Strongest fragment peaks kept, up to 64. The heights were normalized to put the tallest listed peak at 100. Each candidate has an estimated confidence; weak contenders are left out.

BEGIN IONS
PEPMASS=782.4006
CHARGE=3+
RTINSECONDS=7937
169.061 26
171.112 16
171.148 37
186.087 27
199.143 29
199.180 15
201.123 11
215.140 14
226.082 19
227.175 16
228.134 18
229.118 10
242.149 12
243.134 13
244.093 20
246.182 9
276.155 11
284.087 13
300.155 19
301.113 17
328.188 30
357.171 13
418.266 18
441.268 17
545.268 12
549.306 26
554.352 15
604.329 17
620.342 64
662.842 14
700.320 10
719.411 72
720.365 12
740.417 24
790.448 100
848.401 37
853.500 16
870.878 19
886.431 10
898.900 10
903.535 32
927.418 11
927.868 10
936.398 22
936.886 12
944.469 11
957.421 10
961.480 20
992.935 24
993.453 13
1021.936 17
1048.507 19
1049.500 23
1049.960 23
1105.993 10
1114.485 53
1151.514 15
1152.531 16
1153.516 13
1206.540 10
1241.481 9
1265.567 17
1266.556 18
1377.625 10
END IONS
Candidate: VVELLADIVQNCSLEDSQIEK (99%)
Modifications: none
Formula: C100H169N25O37S
Monoisotopic mass: 2344.1832 Da
Precursor mass error: -1.4 ppm
Matched intensity: 25%
Backbone bonds with an ion: 13 of 20
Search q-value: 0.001
Neutral mass: 2344.180 Da
Order not fixed by the main ion series: A6-D7, V9-Q10, E15-D16, S17-I19, E20-K21
Fragment ions:
m/z 171.148: a2+
m/z 199.143: b2+
m/z 276.155: y2+
m/z 300.155: int(LAD)
m/z 328.188: b3+
m/z 441.268: b4+
m/z 554.352: b5+
m/z 604.329: y5+
m/z 740.417: b7+
m/z 848.401: y7+
m/z 853.500: b8+
m/z 961.480: y8+
m/z 1048.507: y9+
m/z 1151.514: y10+
m/z 1265.567: y11+

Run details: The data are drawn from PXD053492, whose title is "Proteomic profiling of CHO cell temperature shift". The sample analysed here came from Cricetulus griseus. Sample details: strain: CHO-K1 (monoclonal antibody producing); material: cells; medium: SFM-II; treatment: temperature shift to 31 °C. Peptides were produced with trypsin as the protease. Acquired on Orbitrap Eclipse with HCD.